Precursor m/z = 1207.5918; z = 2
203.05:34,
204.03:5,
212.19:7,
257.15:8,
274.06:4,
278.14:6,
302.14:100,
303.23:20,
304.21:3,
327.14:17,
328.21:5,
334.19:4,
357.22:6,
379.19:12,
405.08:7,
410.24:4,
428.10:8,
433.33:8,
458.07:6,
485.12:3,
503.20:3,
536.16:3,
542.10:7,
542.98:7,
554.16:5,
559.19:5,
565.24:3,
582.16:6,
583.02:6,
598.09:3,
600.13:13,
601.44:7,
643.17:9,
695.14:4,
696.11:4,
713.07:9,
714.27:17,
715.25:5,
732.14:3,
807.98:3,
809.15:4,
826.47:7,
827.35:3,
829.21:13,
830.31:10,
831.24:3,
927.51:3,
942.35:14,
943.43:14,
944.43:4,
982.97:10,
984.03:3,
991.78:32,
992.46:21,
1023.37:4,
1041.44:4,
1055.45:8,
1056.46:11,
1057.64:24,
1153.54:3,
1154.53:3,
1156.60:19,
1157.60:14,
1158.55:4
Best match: MAVMPNDTGDLLTLLDATYTMK 99%
Molecular formula: C104H172N24O35S3
Calculated mass: 2413.1579 Da
Precursor error: +4.6 ppm
Matched intensity: 52%
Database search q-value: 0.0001
From protein: 3-dehydroquinate dehydratase (aroD, P35146)
Position in protein: 171-192
Organism: Bacillus subtilis
Fragment matches: {"b2": 203.05, "a3": 274.06, "y2": 278.14, "b3": 302.14, "y3": 379.19, "a4": 405.08, "b4": 433.33, "y4": 542.10, "y5": 643.17, "y6": 714.27, "y6 M+1": 715.25, "y7": 829.21, "y8": 942.35, "y17^2": 943.43, "y18^2": 991.78, "y9": 1055.45, "y10": 1156.60, "y10 M+1": 1157.60}

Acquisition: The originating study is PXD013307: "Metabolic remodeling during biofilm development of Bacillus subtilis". The sample was obtained from Bacillus subtilis subsp. subtilis NCIB 3610 = ATCC 6051 = DSM 10. Sample conditions: strain: NCIB 3610; material: pellicle biofilm cells; time: 28 h. The sample was digested using trypsin. The fragments were produced by HCD. Low-resolution MS/MS; allow 0.5 m/z on fragment masses.